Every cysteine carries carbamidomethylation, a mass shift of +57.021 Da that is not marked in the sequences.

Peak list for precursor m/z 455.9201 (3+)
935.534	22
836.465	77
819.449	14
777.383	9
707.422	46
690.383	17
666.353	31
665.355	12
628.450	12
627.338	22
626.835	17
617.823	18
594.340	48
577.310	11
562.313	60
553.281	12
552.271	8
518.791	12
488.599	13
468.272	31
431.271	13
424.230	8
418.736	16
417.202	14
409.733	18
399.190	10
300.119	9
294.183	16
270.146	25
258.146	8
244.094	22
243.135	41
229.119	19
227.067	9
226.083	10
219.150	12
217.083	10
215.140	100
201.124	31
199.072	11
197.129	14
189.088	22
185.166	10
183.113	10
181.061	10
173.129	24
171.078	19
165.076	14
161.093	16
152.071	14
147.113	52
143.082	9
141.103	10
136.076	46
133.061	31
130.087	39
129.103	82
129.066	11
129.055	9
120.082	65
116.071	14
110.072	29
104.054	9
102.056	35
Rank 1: LESTVEIYRQK - confident, 99%
Modifications: none
Chemical formula: C60H100N16O20
Error: +6.2 ppm
Explained intensity: 67%
Bond coverage: 9 of 10
Precursor neutral mass: 1364.738 Da
Residues whose order the peaks leave open: R9-Q10
Marked peaks: 147.113 [y1+] | 431.271 [y3+] | 594.340 [y4+] | 707.422 [y5+] | 836.465 [y6+] | 418.736 [y6++] | 935.534 [y7+] | 468.272 [y7++] | 518.791 [y8++] | 562.313 [y9++] | 626.835 [y10++] | 243.135 [b2+] | 129.103 [y1-H2O+] | 130.087 [y1-NH3+] | 258.146 [y2-NH3+] | 577.310 [y4-NH3+] | 409.733 [y6-H2O++] | 617.823 [y10-H2O++] | 215.140 [a2+] | 161.093 [int(ST-CO)] | 171.078 [int(ST-H2O)] | 173.129 [int(TV-CO)] | 183.113 [int(TV-H2O)] | 189.088 [int(ST)] | 199.072 [int(ES-H2O)] | 201.124 [int(TV)] | 217.083 [int(ES)] | 229.119 [int(VE)] | 417.202 [int(ESTV)] | 102.056 [Imm-E] | 136.076 [Imm-Y] | 627.338 [y10++ iso1]

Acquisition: Sampled organism(s): Homo sapiens. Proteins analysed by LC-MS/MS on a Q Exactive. Experimental condition: method: Q Exactive, LC-MS/MS. Enzymatic digestion was performed using trypsin. Dissociation method: HCD.